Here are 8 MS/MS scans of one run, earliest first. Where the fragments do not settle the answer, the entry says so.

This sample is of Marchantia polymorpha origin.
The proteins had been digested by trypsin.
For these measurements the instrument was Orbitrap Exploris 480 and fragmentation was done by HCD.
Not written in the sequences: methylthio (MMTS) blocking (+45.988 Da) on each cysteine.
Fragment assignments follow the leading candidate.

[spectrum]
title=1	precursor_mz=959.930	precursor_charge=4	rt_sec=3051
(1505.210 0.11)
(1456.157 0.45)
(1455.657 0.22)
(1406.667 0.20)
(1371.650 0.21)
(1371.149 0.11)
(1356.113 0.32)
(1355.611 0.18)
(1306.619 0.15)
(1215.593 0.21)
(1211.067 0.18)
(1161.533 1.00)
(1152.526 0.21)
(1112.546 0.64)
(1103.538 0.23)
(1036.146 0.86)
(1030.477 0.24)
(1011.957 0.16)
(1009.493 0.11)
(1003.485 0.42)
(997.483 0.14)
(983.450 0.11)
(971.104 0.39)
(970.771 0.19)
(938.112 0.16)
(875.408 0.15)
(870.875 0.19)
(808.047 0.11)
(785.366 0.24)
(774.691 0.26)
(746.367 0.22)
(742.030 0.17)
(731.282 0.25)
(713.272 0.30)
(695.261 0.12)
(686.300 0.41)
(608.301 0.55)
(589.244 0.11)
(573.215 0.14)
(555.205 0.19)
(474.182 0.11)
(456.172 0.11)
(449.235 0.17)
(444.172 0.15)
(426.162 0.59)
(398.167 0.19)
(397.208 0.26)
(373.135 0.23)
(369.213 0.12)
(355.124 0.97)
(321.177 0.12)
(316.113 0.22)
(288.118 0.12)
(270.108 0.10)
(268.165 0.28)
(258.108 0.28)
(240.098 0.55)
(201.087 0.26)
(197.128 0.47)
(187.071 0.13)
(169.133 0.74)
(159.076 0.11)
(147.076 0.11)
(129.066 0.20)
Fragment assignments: 129.066 = int(GA); 159.076 = int(GT); 169.133 = int(PV-CO); 187.071 = int(DA); 197.128 = int(PV); 201.087 = int(AE); 240.098 = b(2)-H2O+; 258.108 = b(2)+; 268.165 = int(PVA); 270.108 = int(EGT-H2O); 288.118 = int(EGT); 316.113 = int(DAE); 321.177 = y(3)+; 355.124 = b(3)-H2O+; 369.213 = int(TPVA); 373.135 = b(3)+; 397.208 = int(PVAE); 426.162 = b(4)-H2O+; 444.172 = b(4)+; 449.235 = y(5)+; 555.205 = b(5)-H2O+; 573.215 = b(5)+; 608.301 = y(12)++; 713.272 = b(7)-H2O+; 731.282 = b(7)+; 746.367 = y(8)+; 774.691 = y(23)+++; 870.875 = y(17)++; 875.408 = y(9)+; 970.771 = y(29)+++; 971.104 = y(29)+++ M+1; 983.450 = y(19)++; 1011.957 = y(20)++; 1036.146 = y(31)+++; 1112.546 = y(23)-H3PO4++; 1152.526 = y(23)-H2O++; 1161.533 = y(23)++; 1211.067 = y(24)++; 1215.593 = y(12)+; 1306.619 = y(27)-H3PO4++; 1355.611 = y(27)++; 1356.113 = y(27)++ M+1; 1371.149 = y(28)-H3PO4++; 1371.650 = y(14)-H3PO4+; 1406.667 = y(29)-H3PO4++; 1455.657 = y(29)++; 1456.157 = y(29)++ M+1
Top hit: EQDAEGTPVAESSDVPTTGPKPSSSS[Phospho]PSREPAEGASSK
Match probability: 70%
Other contenders: EQDAEGTPVAESSDVPTTGPKPSSS[Phospho]SPSREPAEGASSK, 15%; EQDAEGTPVAESSDVPTTGPKPS[Phospho]SSSPSREPAEGASSK, 5%; EQDAEGTPVAESSDVPTTGPKPSS[Phospho]SSPSREPAEGASSK, 5%
The peaks do not settle the modification site.

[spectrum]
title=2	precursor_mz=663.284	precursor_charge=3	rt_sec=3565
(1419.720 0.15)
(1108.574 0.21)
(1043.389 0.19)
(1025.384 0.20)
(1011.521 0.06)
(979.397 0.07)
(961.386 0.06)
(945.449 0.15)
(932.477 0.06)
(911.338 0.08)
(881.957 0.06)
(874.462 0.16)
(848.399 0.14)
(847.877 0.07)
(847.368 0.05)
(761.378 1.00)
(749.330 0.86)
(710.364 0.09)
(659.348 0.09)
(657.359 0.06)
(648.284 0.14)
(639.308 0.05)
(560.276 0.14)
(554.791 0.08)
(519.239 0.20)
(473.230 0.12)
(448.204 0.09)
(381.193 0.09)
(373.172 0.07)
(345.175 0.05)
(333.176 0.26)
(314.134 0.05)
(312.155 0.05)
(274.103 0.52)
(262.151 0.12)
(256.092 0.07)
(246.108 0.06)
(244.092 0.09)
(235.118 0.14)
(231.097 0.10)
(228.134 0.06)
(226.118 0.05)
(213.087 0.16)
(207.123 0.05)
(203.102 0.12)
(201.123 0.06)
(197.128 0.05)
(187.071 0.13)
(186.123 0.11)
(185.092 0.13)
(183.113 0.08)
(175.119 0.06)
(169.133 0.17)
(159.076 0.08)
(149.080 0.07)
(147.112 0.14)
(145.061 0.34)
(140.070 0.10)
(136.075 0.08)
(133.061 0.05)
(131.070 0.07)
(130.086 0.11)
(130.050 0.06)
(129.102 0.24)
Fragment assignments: 129.102 = y(1)-H2O+; 130.086 = y(1)-NH3+; 147.112 = y(1)+; 203.102 = a(2)+; 213.087 = b(2)-H2O+; 231.097 = b(2)+; 244.092 = int(ADG); 314.134 = b(3)-H2O+; 333.176 = y(3)+; 448.204 = y(4)+; 473.230 = y(9)++; 519.239 = y(5)+; 648.284 = y(6)+; 749.330 = y(7)+; 848.399 = y(8)+; 911.338 = b(8)-H2O+; 945.449 = y(9)+; 979.397 = b(9)-CH4SO+; 1025.384 = b(9)-H2O+; 1043.389 = b(9)+
Top hit: ETTAM[Oxidation]EVENPVTEADGEK with a sodium ion in place of a proton (+21.982 Da) (unlocalised)
Match probability: 90%

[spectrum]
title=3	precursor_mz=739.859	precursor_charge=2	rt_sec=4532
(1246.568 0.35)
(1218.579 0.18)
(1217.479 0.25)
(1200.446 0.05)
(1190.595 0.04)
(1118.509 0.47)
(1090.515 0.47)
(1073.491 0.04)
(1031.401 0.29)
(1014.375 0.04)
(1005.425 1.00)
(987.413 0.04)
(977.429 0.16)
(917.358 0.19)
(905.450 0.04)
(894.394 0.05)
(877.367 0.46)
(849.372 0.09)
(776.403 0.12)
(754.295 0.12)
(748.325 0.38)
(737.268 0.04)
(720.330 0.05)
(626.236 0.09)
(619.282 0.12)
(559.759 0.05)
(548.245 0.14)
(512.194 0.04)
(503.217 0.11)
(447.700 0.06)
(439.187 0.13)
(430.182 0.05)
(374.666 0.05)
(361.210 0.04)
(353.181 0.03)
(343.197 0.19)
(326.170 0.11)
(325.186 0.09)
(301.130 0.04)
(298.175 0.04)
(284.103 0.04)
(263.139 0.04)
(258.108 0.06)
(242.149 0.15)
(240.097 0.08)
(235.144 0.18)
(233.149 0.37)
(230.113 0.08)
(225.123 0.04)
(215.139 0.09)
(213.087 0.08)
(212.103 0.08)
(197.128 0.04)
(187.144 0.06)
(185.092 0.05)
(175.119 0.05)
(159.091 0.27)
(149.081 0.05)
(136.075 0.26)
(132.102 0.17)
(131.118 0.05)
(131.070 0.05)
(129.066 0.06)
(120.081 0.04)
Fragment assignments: 120.081 = imm(F); 132.102 = y(1)+; 212.103 = int(QT-H2O); 215.139 = y(2)-H2O+; 230.113 = int(QT); 233.149 = y(2)+; 240.097 = int(EQ-H2O); 242.149 = int(QL); 258.108 = int(EQ); 343.197 = y(3)-H2O+; 361.210 = y(3)+; 374.666 = b(6)++; 430.182 = b(7)-H2O++; 439.187 = b(7)++; 503.217 = b(8)++; 548.245 = b(4)+; 559.759 = b(9)++; 619.282 = b(5)+; 720.330 = a(6)+; 748.325 = b(6)+; 849.372 = a(7)+; 877.367 = b(7)+; 977.429 = a(8)+; 987.413 = b(8)-H2O+; 1005.425 = b(8)+; 1090.515 = a(9)+; 1118.509 = b(9)+; 1218.579 = a(10)+; 1246.568 = b(10)+
Top hit: FREDAEEQLQTL
Match probability: 99%

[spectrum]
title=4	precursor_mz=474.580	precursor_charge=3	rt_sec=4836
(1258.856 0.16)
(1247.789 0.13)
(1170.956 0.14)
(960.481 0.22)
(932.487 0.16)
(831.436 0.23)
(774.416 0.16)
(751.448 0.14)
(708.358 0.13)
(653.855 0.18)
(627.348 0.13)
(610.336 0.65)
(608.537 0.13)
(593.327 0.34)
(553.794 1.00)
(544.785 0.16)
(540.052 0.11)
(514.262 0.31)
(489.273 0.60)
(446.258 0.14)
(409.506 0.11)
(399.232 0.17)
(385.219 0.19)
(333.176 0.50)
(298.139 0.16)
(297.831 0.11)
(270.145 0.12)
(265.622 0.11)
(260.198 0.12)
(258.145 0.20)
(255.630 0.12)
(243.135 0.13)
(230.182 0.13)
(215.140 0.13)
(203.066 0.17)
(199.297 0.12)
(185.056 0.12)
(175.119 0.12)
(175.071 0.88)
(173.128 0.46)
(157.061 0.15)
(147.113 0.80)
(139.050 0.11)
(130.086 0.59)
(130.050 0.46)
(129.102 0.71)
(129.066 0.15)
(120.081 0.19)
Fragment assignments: 120.081 = imm(F); 129.102 = y(1)-H2O+; 130.086 = y(1)-NH3+; 147.113 = y(1)+; 175.071 = a(2)+; 185.056 = b(2)-H2O+; 203.066 = b(2)+; 215.140 = int(IE-CO); 243.135 = int(IE); 258.145 = y(2)-H2O+; 298.139 = b(3)-H2O+; 333.176 = y(3)+; 385.219 = int(IRN[Deamidated]); 399.232 = int(EIR); 446.258 = y(4)+; 489.273 = y(8)++; 514.262 = int(EIRN[Deamidated]); 544.785 = y(9)-H2O++; 553.794 = y(9)++; 593.327 = y(5)+; 610.336 = y(10)++; 653.855 = y(11)++; 708.358 = y(6)+
Top hit: DSIEIRN[Deamidated]FLGEK
Match probability: 98%

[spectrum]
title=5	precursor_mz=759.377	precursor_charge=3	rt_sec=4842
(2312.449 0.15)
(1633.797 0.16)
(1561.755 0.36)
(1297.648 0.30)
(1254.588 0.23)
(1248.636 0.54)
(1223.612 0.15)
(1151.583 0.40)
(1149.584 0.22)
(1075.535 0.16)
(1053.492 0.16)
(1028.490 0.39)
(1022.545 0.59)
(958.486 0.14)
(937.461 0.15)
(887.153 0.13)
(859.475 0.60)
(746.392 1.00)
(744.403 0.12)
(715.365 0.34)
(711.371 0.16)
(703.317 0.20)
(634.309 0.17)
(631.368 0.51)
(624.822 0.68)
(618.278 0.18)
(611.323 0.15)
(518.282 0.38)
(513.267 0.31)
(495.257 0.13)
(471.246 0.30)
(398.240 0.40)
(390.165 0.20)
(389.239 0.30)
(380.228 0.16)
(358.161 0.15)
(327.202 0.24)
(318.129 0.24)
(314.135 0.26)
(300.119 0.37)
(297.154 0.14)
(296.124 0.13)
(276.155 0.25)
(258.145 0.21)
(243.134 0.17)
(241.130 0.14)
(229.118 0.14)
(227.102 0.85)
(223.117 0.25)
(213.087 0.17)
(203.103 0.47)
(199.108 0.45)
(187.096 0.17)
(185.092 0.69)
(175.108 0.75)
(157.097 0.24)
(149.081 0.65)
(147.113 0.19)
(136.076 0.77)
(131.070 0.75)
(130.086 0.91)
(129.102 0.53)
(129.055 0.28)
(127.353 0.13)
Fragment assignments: 129.102 = y(1)-H2O+; 130.086 = y(1)-NH3+; 136.076 = imm(Y); 147.113 = y(1)+; 175.108 = a(2)+; 185.092 = b(2)-H2O+; 199.108 = int(PT); 203.103 = b(2)+; 213.087 = int(DP); 227.102 = int(PE); 229.118 = int(ID); 243.134 = int(IE); 258.145 = y(2)-H2O+; 276.155 = y(2)+; 296.124 = int(TDP-H2O); 300.119 = b(3)-H2O+; 314.135 = int(TDP); 318.129 = b(3)+; 327.202 = int(PTK); 358.161 = int(DIE); 389.239 = y(3)+; 390.165 = int(PEY); 398.240 = int(PTKA); 471.246 = int(IDIE); 518.282 = y(4)+; 618.278 = int(PEYID); 624.822 = y(10)++; 631.368 = y(5)+; 715.365 = b(7)+; 746.392 = y(6)+; 859.475 = y(7)+; 1022.545 = y(8)+; 1028.490 = b(10)+; 1151.583 = y(9)+; 1248.636 = y(10)+; 1254.588 = b(12)+; 1561.755 = y(13)+
Top hit: TTDPTKAPDTPEYIDIEIEK
Match probability: 99%

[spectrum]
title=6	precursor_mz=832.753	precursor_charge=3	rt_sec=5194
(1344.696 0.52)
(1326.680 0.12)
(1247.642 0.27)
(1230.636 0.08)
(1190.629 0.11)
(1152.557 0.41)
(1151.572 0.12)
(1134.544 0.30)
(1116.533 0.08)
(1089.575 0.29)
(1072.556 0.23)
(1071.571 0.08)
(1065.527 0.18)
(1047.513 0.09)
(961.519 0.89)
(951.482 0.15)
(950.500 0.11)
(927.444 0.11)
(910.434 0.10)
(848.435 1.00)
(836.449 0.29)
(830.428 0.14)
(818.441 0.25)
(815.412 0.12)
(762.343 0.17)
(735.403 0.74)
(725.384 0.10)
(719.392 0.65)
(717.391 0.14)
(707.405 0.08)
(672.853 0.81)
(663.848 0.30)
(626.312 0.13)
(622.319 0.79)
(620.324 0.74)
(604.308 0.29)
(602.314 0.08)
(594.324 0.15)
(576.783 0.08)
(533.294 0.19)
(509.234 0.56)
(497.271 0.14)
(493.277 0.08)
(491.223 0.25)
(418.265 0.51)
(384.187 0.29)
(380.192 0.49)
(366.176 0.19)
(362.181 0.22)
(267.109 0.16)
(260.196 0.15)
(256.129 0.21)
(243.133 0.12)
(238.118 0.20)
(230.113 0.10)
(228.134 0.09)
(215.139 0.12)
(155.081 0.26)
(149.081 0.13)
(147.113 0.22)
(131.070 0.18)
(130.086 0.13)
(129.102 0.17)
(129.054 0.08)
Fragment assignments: 129.102 = y(1)-H2O+; 130.086 = y(1)-NH3+; 147.113 = y(1)+; 155.081 = int(PG); 215.139 = a(2)+; 230.113 = int(TQ); 238.118 = int(PGT-H2O); 243.133 = b(2)+; 256.129 = int(PGT); 260.196 = y(2)+; 267.109 = int(HE); 362.181 = b(3)-H2O+; 380.192 = b(3)+; 384.187 = int(PGTQ); 418.265 = y(4)+; 491.223 = b(4)-H2O+; 493.277 = int(LHEL); 497.271 = int(PGTQL); 509.234 = b(4)+; 533.294 = y(5)+; 576.783 = b(10)++; 594.324 = a(5)+; 602.314 = y(6)-H2O+; 604.308 = b(5)-H2O+; 620.324 = y(6)+; 622.319 = b(5)+; 626.312 = int(PGTQLE); 663.848 = y(13)-H2O++; 672.853 = y(13)++; 707.405 = a(6)+; 717.391 = b(6)-H2O+; 719.392 = y(7)+; 735.403 = b(6)+; 818.441 = b(7)-H2O+; 830.428 = y(8)-H2O+; 836.449 = b(7)+; 848.435 = y(8)+; 951.482 = b(8)+; 961.519 = y(9)+; 1047.513 = b(9)-H2O+; 1065.527 = b(9)+; 1071.571 = y(10)-H2O+; 1072.556 = y(10)-NH3+; 1089.575 = y(10)+; 1134.544 = b(10)-H2O+; 1152.557 = b(10)+; 1190.629 = y(11)+; 1247.642 = y(12)+; 1326.680 = y(13)-H2O+; 1344.696 = y(13)+
Top hit: ELHELLTN[Deamidated]NSPGTQLEVSDGTLK
Match probability: 70%
Other contenders: ELHELLTNN[Deamidated]SPGTQLEVSDGTLK, 25%
The peaks do not settle the modification site.

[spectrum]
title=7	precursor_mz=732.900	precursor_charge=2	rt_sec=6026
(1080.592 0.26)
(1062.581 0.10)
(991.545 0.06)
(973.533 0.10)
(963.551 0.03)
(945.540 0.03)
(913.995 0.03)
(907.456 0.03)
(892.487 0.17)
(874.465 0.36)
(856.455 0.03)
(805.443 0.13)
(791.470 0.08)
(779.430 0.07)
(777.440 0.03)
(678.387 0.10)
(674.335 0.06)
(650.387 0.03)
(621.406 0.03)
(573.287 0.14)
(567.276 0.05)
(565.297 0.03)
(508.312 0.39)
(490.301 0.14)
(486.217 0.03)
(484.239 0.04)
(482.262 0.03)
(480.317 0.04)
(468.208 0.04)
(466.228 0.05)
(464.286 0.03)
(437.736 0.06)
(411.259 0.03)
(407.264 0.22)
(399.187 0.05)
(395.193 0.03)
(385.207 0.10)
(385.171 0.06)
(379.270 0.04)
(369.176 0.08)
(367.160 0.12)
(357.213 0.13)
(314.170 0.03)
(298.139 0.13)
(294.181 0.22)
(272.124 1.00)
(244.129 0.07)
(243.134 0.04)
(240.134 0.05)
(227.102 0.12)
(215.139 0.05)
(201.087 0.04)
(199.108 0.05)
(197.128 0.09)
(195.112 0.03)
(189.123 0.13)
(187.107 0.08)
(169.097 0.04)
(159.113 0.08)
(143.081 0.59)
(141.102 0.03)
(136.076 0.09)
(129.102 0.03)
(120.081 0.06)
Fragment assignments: 143.081 = b(2)+; 189.123 = y(2)+; 244.129 = a(3)+; 272.124 = b(3)+; 294.181 = int(PPV); 298.139 = int(PEA); 314.170 = int(AEI); 357.213 = a(4)+; 385.171 = int(PEAS); 385.207 = b(4)+; 399.187 = int(TPEA); 407.264 = int(IPPV); 411.259 = int(PVLT); 482.262 = b(5)+; 484.239 = int(PEASV); 508.312 = int(PPVLT); 573.287 = y(6)+; 650.387 = a(7)+; 674.335 = y(7)+; 678.387 = b(7)+; 791.470 = b(8)+; 1062.581 = y(11)-H2O+; 1080.592 = y(11)+
Top hit: AAEIPPVLTPEASVA
Match probability: 99%

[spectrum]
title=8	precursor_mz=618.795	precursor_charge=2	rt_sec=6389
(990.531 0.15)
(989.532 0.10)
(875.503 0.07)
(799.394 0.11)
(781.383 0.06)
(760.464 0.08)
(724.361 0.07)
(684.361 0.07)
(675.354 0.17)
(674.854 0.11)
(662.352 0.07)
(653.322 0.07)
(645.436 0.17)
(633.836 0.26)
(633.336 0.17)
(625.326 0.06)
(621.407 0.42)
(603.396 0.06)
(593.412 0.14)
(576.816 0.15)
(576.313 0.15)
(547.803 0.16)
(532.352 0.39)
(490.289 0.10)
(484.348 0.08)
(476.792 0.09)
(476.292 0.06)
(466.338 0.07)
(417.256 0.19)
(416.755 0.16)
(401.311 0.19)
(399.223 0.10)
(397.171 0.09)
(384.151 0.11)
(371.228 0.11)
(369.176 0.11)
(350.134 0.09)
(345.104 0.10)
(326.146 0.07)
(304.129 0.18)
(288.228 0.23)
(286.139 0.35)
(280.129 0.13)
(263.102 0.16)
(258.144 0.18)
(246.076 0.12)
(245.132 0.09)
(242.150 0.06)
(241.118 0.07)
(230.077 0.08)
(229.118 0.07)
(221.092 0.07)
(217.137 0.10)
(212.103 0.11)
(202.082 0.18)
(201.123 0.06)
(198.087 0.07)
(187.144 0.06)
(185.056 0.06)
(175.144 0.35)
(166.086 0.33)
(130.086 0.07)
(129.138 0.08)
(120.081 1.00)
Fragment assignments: 120.081 = imm(F); 166.086 = y(1)+; 258.144 = a(3)+; 263.102 = y(2)-NH3+; 280.129 = y(2)+; 286.139 = b(3)+; 350.134 = y(3)-NH3+; 371.228 = a(4)+; 399.223 = b(4)+; 653.322 = b(7)-H2O+; 724.361 = b(8)-H2O+; 781.383 = b(9)-H2O+; 799.394 = b(9)+
Top hit: N[Deamidated]GLLQGSAGASNF
Match probability: 85%